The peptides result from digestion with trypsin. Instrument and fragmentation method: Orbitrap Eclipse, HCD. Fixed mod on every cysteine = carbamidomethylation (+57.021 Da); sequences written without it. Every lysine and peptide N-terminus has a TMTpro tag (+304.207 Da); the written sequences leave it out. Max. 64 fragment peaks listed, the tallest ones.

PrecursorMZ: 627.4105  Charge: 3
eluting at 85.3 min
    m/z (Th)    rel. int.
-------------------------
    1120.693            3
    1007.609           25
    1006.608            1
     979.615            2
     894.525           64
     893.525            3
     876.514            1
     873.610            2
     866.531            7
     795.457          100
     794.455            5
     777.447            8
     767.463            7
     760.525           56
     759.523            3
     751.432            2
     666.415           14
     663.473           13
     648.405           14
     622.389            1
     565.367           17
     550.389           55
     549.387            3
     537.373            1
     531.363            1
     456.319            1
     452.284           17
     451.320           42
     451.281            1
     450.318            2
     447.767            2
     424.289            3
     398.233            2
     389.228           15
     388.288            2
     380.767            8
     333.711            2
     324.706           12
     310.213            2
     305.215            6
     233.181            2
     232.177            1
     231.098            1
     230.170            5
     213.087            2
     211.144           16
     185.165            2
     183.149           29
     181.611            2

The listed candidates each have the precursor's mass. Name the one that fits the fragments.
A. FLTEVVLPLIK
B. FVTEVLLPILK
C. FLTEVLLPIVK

The answer is C.

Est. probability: 99%
Peak identities: 183.149 is int. LP-CO, 211.144 is int. LP, 213.087 is int. TE-H2O, 231.098 is int. TE, 305.215 is tag ion, 310.213 is int. PIV, 380.767 is y4²⁺, 424.289 is a1, 451.320 is y1, 452.284 is b1, 537.373 is a2, 550.389 is y2, 565.367 is b2, 648.405 is b3-H2O, 663.473 is y3, 666.415 is b3, 760.525 is y4, 767.463 is a4, 777.447 is b4-H2O, 795.457 is b4, 866.531 is a5, 873.610 is y5, 876.514 is b5-H2O, 894.525 is b5, 979.615 is a6, 1007.609 is b6, 1120.693 is b7